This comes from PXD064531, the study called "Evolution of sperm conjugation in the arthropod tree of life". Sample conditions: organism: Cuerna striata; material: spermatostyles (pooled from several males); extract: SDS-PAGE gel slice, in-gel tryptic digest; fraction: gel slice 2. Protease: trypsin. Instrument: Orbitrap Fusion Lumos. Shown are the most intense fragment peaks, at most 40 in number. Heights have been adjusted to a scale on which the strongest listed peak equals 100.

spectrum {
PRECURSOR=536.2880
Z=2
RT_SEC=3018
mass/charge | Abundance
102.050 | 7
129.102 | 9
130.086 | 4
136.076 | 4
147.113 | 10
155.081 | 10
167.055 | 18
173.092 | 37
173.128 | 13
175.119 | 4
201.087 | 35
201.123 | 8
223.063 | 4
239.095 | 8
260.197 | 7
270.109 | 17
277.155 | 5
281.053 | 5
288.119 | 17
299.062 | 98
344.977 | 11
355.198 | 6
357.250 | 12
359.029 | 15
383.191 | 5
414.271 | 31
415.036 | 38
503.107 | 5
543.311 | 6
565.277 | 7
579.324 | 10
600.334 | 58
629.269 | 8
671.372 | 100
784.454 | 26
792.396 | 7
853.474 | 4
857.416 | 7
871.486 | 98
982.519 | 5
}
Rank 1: AESLAGEGPLK (99%)
Modified residues: none
Chemical formula: C46H78N12O17
Calculated monoisotopic mass: 1070.5608 Da
Precursor error: +0.6 ppm
Intensity explained: 66%
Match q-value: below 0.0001
Observed mass: 1070.561 Da
Peak labels: 129.102 (y1-H2O), 130.086 (y1-NH3), 147.113 (y1), 155.081 (int(GP)), 173.092 (a2), 173.128 (int(SL-CO)), 201.087 (b2), 201.123 (int(SL)), 260.197 (y2), 270.109 (b3-H2O), 288.119 (b3), 357.250 (y3), 383.191 (b4-H2O), 414.271 (y4), 543.311 (y5), 600.334 (y6), 671.372 (y7), 784.454 (y8), 853.474 (y9-H2O), 871.486 (y9), 982.519 (y10-H2O)